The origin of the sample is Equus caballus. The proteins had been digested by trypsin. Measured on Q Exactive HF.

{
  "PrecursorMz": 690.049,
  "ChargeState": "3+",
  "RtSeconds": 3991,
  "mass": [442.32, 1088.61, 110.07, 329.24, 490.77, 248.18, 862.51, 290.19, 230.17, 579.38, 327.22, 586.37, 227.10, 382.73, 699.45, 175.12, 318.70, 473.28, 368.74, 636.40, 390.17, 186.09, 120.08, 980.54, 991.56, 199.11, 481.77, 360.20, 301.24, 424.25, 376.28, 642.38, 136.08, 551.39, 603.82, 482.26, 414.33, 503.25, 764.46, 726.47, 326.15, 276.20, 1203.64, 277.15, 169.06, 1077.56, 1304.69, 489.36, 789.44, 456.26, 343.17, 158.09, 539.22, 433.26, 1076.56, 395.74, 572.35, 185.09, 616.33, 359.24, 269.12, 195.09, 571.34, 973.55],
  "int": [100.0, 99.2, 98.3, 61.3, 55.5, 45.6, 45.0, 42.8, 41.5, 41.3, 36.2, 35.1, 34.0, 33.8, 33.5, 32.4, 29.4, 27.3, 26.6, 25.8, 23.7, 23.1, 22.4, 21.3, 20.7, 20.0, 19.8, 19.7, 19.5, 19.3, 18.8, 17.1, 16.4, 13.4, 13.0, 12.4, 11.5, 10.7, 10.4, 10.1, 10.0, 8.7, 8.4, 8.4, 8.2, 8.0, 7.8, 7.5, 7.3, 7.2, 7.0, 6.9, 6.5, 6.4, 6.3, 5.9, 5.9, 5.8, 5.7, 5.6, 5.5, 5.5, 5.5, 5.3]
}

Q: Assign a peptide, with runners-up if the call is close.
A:
  [TMT6plex]-VIHGQTDPEYLLLGQR	99%

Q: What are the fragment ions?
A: 110.07: immonium H, 136.08: immonium Y, 158.09: y1-NH3, 175.12: y1, 186.09: internal GQ, 195.09: internal HG, 199.11: internal PE-CO, 227.10: internal PE, 230.17: tag ion, 277.15: internal YL, 290.19: b3²⁺, 301.24: a1, 318.70: b4²⁺, 329.24: b1, 343.17: y3-NH3, 360.20: y3, 382.73: b5²⁺, 390.17: internal PEY, 414.33: a2, 424.25: b6-H2O²⁺, 433.26: b6²⁺, 442.32: b2, 456.26: y4-NH3, 473.28: y4, 481.77: b7-H2O²⁺, 482.26: b7-NH3²⁺, 490.77: b7²⁺, 503.25: internal PEYL, 551.39: a3, 579.38: b3, 586.37: y5, 603.82: b9²⁺, 616.33: internal PEYLL, 636.40: b4, 699.45: y6, 764.46: b5, 862.51: y7, 973.55: y8-H2O, 980.54: b7, 991.56: y8, 1088.61: y9, 1203.64: y10, 1304.69: y11
Apparently also in the isolation window: [TMT6plex]-VANGAFTGEISPGM[Oxidation]IK[TMT6plex] (3+), giving 376.28: y1, 489.36: y2, 571.34: b4, 642.38: b5, 789.44: b6, 1076.56: b9